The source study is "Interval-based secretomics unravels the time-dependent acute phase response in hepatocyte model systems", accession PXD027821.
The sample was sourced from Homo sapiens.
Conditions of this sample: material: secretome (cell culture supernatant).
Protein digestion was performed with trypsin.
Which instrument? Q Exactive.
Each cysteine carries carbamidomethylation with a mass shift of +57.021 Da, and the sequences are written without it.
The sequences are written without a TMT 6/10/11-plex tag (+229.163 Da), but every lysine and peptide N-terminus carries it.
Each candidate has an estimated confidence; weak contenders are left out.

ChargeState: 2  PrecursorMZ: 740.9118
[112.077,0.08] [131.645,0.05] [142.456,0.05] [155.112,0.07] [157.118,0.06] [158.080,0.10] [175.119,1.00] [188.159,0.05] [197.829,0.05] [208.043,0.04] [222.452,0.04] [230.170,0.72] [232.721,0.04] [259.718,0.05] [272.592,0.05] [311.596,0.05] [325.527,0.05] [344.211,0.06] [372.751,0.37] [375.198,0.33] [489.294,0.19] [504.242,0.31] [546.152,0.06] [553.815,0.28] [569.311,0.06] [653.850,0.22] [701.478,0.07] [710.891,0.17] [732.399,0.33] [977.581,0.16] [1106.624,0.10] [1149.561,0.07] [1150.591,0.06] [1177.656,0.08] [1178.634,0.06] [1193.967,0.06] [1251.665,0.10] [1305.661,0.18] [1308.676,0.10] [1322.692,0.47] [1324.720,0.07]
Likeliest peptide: NKFEEAER
How sure: 98%
Alternatives: none in contention
PTMs: only the fixed ones | Chemical formula: C59[13C]8H107N15[15N]2O20 | Cleavages seen: 6 of 7 | From protein: Glucosidase 2 subunit beta (PRKCSH, P14314) | Location: 375-382 | Taxon: Homo sapiens
Annotation:
175.119 → y(1)
375.198 → y(3)
504.242 → y(4)
569.311 → y(7)(2+)
344.211 → b(1)
701.478 → b(2)
977.581 → b(4)
489.294 → b(4)(2+)
1106.624 → b(5)
553.815 → b(5)(2+)
1177.656 → b(6)
653.850 → b(7)(2+)
732.399 → precursor-17(2+)
230.170 → whole tag